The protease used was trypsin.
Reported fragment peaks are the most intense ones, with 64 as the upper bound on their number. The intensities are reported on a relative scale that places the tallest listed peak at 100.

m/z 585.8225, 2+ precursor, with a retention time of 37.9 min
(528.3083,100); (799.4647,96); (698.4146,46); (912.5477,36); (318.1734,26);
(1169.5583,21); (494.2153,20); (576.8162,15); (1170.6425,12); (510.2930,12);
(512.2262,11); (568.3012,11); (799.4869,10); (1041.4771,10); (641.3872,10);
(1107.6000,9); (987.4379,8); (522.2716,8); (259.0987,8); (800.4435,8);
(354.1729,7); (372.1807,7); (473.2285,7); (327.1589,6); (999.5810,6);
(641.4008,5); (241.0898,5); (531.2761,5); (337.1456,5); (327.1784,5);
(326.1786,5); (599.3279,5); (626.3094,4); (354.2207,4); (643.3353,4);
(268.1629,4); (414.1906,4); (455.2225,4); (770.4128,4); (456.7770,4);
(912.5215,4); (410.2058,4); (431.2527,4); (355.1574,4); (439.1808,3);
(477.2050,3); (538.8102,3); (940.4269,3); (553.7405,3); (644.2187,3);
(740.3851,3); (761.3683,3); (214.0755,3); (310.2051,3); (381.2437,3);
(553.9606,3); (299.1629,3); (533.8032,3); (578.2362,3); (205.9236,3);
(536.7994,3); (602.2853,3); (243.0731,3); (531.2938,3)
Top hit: [Carbamidomethyl]-NSLTGLPIGGGK - moderate, 65%
Annotation: 528.3083 -> y6+, 799.4647 -> y9+, 698.4146 -> y8+, 912.5477 -> y10+, 318.1734 -> y4+, 576.8162 -> prec-H2O++, 1170.6425 -> prec+, 259.0987 -> b2+, 354.1729 -> b3-H2O+, 372.1807 -> b3+, 473.2285 -> b4+, 999.5810 -> y11+, 641.4008 -> y7+, 241.0898 -> b2-H2O+, 626.3094 -> b6-NH3+, 643.3353 -> b6+, 268.1629 -> internal-GLP, 455.2225 -> b4-H2O+, 456.7770 -> y10++, 431.2527 -> y5+, 355.1574 -> b3-NH3+, 740.3851 -> b7+, 381.2437 -> internal-GLPI